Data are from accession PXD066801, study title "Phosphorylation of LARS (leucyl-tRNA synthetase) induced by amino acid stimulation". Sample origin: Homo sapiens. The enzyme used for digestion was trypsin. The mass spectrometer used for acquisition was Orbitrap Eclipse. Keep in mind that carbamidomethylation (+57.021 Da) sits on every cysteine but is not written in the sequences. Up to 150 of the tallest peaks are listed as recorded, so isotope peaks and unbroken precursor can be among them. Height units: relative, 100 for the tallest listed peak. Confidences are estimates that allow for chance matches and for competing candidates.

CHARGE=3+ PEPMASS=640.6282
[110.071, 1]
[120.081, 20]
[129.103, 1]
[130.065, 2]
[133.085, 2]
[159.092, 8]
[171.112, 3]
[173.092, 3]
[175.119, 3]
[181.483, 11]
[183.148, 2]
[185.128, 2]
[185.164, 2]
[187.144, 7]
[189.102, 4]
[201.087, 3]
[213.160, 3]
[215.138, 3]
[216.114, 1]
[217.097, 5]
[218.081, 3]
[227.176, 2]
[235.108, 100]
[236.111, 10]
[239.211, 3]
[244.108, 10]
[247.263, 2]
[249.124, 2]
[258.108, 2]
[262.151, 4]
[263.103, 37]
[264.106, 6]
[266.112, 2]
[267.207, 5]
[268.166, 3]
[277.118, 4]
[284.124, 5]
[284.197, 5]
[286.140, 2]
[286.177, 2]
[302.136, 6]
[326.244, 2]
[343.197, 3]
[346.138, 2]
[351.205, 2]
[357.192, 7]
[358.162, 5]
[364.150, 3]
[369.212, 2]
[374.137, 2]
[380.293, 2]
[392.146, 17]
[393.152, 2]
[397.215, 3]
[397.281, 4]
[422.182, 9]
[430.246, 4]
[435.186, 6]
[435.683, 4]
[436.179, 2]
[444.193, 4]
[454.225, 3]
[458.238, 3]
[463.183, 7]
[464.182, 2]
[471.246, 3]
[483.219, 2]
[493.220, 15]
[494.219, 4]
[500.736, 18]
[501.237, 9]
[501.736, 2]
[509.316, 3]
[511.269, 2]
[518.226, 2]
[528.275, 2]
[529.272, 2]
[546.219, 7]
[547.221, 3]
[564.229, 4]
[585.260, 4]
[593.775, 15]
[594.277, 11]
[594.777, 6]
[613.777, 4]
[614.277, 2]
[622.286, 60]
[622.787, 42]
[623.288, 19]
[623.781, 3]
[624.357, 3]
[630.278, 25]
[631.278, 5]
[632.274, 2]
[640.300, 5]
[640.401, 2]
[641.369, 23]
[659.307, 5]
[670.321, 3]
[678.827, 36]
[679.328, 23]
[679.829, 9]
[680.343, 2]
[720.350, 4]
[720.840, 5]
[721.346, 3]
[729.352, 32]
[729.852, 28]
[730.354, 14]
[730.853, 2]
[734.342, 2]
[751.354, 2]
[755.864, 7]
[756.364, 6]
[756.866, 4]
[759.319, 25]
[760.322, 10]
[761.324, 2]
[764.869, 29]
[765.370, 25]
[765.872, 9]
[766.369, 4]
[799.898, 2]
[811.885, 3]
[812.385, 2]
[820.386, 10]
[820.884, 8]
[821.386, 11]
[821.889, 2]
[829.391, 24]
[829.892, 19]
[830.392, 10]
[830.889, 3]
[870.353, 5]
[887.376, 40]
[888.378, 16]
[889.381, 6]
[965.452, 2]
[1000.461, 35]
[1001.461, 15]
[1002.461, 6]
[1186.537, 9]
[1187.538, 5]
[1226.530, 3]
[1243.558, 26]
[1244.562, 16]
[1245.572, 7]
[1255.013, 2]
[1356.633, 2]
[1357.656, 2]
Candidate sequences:
* N[Deamidated]FEATLGWLQEHACSR 0.99
Calculated mass: 1918.8632 Da | Explained intensity: 87% | Backbone bonds with an ion: 14 of 15 | Protein's organism: Homo sapiens | Precursor neutral mass: 1918.863 Da | Residues the ladder does not order: N1-F2
Annotation:
- 110.071: H immonium
- 120.081: F immonium
- 159.092: W immonium
- 171.112: int. LG
- 173.092: int. AT
- 175.119: y1
- 187.144: int. TL-CO
- 201.087: int. EA
- 215.138: int. TL
- 216.114: int. GW-CO
- 235.108: a2
- 236.111: a2 iso1
- 244.108: int. GW
- 249.124: int. FE-CO
- 258.108: int. QE
- 262.151: y2
- 263.103: b2
- 264.106: b2 iso1
- 268.166: int. ATL-H2O
- 277.118: int. FE
- 284.124: int. EAT-H2O
- 286.177: int. ATL
- 302.136: int. EAT
- 343.197: int. ATLG
- 357.192: int. LGW
- 364.150: a3
- 374.137: b3-H2O
- 392.146: b3
- 393.152: b3 iso1
- 422.182: y3
- 435.186: y7-H2O++
- 444.193: y7++
- 458.238: int. TLGW
- 463.183: b4
- 464.182: b4 iso1
- 493.220: y4
- 494.219: y4 iso1
- 500.736: y8++
- 501.237: y8++ iso1
- 501.736: y8++ iso2
- 546.219: b5-H2O
- 547.221: b5-H2O iso1
- 564.229: b5
- 585.260: y9-NH3++
- 593.775: y9++
- 594.277: y9++ iso1
- 594.777: y9++ iso2
- 613.777: y10-NH3++
- 614.277: y10-NH3++ iso1
- 622.286: y10++
- 622.787: y10++ iso1
- 623.288: y10++ iso2
- 630.278: y5
- 631.278: y5 iso1
- 659.307: b6-H2O
- 678.827: y11++
- 679.328: y11++ iso1
- 679.829: y11++ iso2
- 720.350: y12-H2O++
- 720.840: y12-NH3++
- 721.346: y12-NH3++ iso1
- 729.352: y12++
- 729.852: y12++ iso1
- 730.354: y12++ iso2
- 730.853: y12++ iso3
- 734.342: b7
- 755.864: y13-H2O++
- 756.364: y13-H2O++ iso1
- 756.866: y13-H2O++ iso2
- 759.319: y6
- 760.322: y6 iso1
- 761.324: y6 iso2
- 764.869: y13++
- 765.370: y13++ iso1
- 765.872: y13++ iso2
- 766.369: y13++ iso3
- 820.386: y14-H2O++
- 820.884: y14-H2O++ iso1
- 821.386: y14-H2O++ iso2
- 821.889: y14-H2O++ iso3
- 829.391: y14++
- 829.892: y14++ iso1
- 830.392: y14++ iso2
- 830.889: y14++ iso3
- 870.353: y7-NH3
- 887.376: y7
- 888.378: y7 iso1
- 889.381: y7 iso2
- 1000.461: y8
- 1001.461: y8 iso1
- 1002.461: y8 iso2
- 1186.537: y9
- 1187.538: y9 iso1
- 1226.530: y10-NH3
- 1243.558: y10
- 1244.562: y10 iso1
- 1245.572: y10 iso2